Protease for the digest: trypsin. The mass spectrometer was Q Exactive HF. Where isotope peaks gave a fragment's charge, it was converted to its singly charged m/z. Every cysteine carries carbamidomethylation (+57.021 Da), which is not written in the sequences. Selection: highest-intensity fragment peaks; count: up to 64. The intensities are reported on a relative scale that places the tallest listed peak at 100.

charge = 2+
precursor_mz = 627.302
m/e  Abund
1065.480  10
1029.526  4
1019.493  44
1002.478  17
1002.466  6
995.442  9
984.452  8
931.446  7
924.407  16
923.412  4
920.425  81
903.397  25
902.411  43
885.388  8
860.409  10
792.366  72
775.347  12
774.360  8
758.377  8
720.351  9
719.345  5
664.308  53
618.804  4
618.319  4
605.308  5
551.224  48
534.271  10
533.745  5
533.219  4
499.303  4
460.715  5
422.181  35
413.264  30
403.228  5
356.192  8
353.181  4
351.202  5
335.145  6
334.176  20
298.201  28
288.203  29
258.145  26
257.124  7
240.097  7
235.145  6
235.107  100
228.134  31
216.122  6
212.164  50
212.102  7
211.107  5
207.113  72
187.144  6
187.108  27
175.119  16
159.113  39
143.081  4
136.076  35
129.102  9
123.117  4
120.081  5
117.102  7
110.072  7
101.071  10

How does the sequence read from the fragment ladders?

With a charge of 2+, the precursor at m/z 627.302 amounts to 1252.589 Da as a neutral molecule.

y series, C-terminal end first, starting from the mass of water plus a proton (19.018):
y1 175.119: +156.101 = R
y3 422.181: +247.062 = a gap consistent with C(+57.02) + S
y4 551.224: +129.043 = E
y5 664.308: +113.084 = L/I
y6 792.366: +128.058 = Q
y7 920.425: +128.059 = Q
y8 1019.493: +99.068 = V
Step from the final y ion to the whole peptide (MH+): 234.10 = a gap consistent with A + Y, or F + S, or H + P

The b-ion series, read from the N-terminus, with a start of 1.007 (one proton):
b2 235.107: +234.100 = a gap consistent with A + Y, or F + S, or H + P
b3 334.176: +99.069 = V

Putting the steps together: [234.100]VQQLE[247.062]R. This is not a full sequence. L stands for leucine or isoleucine, which have the same mass.

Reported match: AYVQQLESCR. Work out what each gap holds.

Gap 234.100 -> AY (234.100)
Gap 247.062 -> SC(cam) (247.063)
The whole peptide comes to 1252.587 Da, against 1252.589 measured.

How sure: 0.99
Ions assigned:
imm Q	101.071
imm Y	136.076
y1	175.119
a2	207.113
VQ internal	228.134
b2	235.107
QQ internal	257.124
b3	334.176
VQQ internal	356.192
y3	422.181
y7++	460.715
y4-H2O	533.219
y4	551.224
y5	664.308
y6-H2O	774.360
y6-NH3	775.347
y6	792.366
y7-NH3	903.397
y7	920.425
y8-NH3	1002.466
y8	1019.493